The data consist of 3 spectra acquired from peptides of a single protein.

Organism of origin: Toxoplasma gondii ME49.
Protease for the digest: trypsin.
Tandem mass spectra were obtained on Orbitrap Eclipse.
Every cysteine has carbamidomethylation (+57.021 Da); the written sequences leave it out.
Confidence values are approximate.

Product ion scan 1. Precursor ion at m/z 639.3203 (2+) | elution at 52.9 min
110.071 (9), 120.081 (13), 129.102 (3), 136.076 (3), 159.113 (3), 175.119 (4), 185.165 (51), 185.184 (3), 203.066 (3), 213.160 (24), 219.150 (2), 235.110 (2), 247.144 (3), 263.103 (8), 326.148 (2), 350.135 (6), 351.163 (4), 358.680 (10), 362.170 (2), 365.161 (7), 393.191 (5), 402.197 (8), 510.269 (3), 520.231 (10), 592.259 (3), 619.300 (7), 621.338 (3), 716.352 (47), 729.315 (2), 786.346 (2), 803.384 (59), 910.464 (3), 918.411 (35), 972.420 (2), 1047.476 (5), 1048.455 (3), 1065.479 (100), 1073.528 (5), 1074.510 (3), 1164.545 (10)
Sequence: IVFDSPVCNAR (99%)
Fragment matches: imm. F = 120.081 | y1 = 175.119 | a2 = 185.165 | int. DS = 203.066 | b2 = 213.160 | int. VF-28 = 219.150 | int. FD-28 = 235.110 | int. VF = 247.144 | int. FD = 263.103 | int. FDS = 350.135 | y6^2 = 358.680 | int. VFD = 362.170 | y7-18^2 = 393.191 | y7^2 = 402.197 | y4 = 520.231 | y5 = 619.300 | y6 = 716.352 | y7 = 803.384 | y8 = 918.411 | y9-18 = 1047.476 | y9-17 = 1048.455 | y9 = 1065.479 | y10 = 1164.545

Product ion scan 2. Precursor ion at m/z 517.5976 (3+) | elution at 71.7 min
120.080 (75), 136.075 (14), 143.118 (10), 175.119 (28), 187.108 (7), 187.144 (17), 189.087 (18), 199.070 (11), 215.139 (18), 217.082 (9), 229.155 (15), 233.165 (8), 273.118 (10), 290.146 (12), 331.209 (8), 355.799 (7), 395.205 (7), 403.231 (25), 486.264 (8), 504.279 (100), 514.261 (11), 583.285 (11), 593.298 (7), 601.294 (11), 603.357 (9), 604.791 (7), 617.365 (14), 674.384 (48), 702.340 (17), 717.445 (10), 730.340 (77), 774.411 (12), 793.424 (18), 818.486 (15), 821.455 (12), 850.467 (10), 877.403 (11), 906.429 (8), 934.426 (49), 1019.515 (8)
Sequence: DRLESEFGITIDR (99%)
Fragment matches: imm. F = 120.080 | y1 = 175.119 | int. IT-28 = 187.144 | int. ES-28 = 189.087 | int. ES-18 = 199.070 | int. IT = 215.139 | int. ES = 217.082 | y2-17 = 273.118 | y2 = 290.146 | y3 = 403.231 | y4-18 = 486.264 | y4 = 504.279 | b4 = 514.261 | b5-18 = 583.285 | b5 = 601.294 | y5 = 617.365 | y6 = 674.384 | a6 = 702.340 | b6 = 730.340 | y7 = 821.455 | b7 = 877.403 | a8 = 906.429 | b8 = 934.426 | y9-18 = 1019.515

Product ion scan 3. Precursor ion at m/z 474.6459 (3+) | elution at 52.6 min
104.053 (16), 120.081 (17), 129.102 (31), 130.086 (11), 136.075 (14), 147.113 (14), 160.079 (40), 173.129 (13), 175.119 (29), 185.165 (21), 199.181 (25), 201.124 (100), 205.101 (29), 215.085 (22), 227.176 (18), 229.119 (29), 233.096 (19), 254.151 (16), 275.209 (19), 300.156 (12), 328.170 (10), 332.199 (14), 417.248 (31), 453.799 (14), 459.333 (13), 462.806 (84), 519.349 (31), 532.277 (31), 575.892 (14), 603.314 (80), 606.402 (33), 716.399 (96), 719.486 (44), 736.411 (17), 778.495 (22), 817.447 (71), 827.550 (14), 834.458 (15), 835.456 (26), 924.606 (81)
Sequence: ASLLLPSLRPVKK (99%)
Fragment matches: y1-18 = 129.102 | y1-17 = 130.086 | y1 = 147.113 | b3-18 = 254.151 | y2 = 275.209 | y8-18^2 = 453.799 | y8^2 = 462.806 | y9^2 = 519.349 | y10^2 = 575.892 | y7 = 827.550 | y8 = 924.606

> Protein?
Uncharacterized protein (TGME49_256840, S8F3I2).

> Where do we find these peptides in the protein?
DRLESEFGITIDR (546-558), IVFDSPVCNAR (559-569), ASLLLPSLRPVKK (609-621).

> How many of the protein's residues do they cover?
They account for 37 of the protein's 764 residues (5%).